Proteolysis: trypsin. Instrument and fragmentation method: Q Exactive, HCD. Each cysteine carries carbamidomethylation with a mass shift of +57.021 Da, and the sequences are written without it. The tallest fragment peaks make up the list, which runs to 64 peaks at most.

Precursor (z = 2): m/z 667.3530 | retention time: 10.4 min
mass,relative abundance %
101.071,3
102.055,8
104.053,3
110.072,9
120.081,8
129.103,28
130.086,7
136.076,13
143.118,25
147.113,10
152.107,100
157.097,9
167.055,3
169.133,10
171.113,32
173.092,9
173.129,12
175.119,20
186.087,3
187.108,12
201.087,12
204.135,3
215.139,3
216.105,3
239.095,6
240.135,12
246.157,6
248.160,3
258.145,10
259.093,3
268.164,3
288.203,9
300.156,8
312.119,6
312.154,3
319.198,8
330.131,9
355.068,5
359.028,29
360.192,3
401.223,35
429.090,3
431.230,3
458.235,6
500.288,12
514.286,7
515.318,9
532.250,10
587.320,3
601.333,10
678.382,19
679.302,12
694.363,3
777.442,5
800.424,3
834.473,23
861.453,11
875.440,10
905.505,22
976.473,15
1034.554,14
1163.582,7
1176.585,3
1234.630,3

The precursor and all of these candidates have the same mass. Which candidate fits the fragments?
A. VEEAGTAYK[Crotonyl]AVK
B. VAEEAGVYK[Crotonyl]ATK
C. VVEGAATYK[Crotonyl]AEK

The answer is B, VAEEAGVYK[Crotonyl]ATK.

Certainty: 99%
Peak identities:
102.06 → imm(E)
129.10 → y(1)-H2O
130.09 → y(1)-NH3
136.08 → imm(Y)
143.12 → a(2)
147.11 → y(1)
171.11 → b(2)
248.16 → y(2)
300.16 → b(3)
312.12 → internal-AEE-H2O
319.20 → y(3)
330.13 → internal-AEE
431.23 → internal-YK[Crotonyl]A
515.32 → y(4)
678.38 → y(5)
777.44 → y(6)
834.47 → y(7)
905.51 → y(8)
1034.55 → y(9)
1163.58 → y(10)
1234.63 → y(11)